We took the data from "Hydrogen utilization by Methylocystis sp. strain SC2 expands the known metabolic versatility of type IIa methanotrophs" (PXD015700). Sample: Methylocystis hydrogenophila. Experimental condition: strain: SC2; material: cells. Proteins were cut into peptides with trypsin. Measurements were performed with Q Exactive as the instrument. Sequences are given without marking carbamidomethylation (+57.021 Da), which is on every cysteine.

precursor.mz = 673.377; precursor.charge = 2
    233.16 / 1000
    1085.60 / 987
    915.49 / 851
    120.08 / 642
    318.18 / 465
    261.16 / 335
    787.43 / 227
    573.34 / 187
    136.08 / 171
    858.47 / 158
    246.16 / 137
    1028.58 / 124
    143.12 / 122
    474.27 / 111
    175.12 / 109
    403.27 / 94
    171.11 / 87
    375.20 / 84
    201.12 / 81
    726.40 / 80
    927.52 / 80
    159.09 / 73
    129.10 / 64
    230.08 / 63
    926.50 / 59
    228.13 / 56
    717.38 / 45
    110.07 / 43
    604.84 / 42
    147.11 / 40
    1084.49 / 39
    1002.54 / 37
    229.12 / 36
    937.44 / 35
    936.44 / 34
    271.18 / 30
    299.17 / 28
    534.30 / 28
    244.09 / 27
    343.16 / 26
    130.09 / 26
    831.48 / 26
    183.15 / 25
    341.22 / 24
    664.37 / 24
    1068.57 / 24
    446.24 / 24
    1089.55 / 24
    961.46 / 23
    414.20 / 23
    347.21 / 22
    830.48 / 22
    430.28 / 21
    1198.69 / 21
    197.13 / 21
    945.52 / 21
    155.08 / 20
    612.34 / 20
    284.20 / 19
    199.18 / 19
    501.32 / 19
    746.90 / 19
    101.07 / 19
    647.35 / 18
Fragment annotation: 175.12 is y1; 246.16 is y2; 375.20 is y3; 474.27 is y4; 573.34 is y5; 787.43 is y7; 858.47 is y8; 915.49 is y9; 1028.58 is y10; 1085.60 is y11; 261.16 is b2; 318.18 is b3; 1068.57 is y11-NH3; 534.30 is y11-H2O(2+); 233.16 is a2; 664.37 is parent-H2O(2+); 143.12 is internal-IG-CO; 171.11 is internal-IG; 228.13 is internal-GLG; 244.09 is internal-GAD; 284.20 is internal-IGL; 299.17 is internal-GLGA; 341.22 is internal-IGLG; 343.16 is internal-GADV; 120.08 is imm F
Putative peptide: FIGLGADVVVEAR (99%)
PTMs: none
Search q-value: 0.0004